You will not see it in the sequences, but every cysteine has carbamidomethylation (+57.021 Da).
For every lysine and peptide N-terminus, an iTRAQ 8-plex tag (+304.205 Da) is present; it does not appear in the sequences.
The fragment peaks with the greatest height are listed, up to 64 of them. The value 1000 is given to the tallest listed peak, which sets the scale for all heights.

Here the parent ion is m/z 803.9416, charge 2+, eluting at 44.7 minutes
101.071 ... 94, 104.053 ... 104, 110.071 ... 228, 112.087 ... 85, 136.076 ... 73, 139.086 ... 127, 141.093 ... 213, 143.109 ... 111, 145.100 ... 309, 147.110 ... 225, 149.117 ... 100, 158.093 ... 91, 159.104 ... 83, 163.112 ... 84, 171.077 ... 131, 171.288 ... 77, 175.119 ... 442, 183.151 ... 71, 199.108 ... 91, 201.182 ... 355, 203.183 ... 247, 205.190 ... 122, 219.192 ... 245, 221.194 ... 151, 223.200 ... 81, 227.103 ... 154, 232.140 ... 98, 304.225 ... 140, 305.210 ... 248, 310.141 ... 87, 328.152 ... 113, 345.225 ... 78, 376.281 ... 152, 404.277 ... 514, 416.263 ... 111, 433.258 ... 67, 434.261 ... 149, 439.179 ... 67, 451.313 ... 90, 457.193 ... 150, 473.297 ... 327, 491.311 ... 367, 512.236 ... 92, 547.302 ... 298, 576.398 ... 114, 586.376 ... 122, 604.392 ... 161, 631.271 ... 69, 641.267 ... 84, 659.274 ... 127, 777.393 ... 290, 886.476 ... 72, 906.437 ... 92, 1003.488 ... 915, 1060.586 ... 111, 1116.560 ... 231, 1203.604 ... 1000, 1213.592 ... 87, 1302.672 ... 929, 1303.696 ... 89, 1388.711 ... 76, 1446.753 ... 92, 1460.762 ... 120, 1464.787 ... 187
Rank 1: VSLPETEMALGR [0.99]
Molecular formula: C62[13C]7H119N18[15N]O22S
Mass error: -1.0 ppm
Intensity explained: 46%
Cleavages seen: 10 of 11
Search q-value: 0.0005
Specificity: one end was not made by the enzyme
Order taken from the database: T6-E7
Fragment annotation: y1 175.119 | y2 232.140 | y3 345.225 | y4 416.263 | y5 547.302 | y7 777.393 | y8 906.437 | y9 1003.488 | y11 1203.604 | b1 404.277 | b2 491.311 | b3 604.392 | b7 1060.586 | y1-NH3 158.093 | a3 576.398 | PE-CO internal 199.108 | PE internal 227.103 | PET-H2O internal 310.141 | PET internal 328.152 | PETE internal 457.193 | PETEMA internal 659.274 | imm M 104.053 | imm R-NH3 112.087

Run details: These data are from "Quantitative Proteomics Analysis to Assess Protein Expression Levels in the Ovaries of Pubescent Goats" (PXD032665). Taxonomy: Capra hircus. Sample conditions: strain: Anhui white goat; material: ovary; itraq mix: prepubertal and pubertal ovaries. Enzyme: trypsin. Instrument = Q Exactive HF.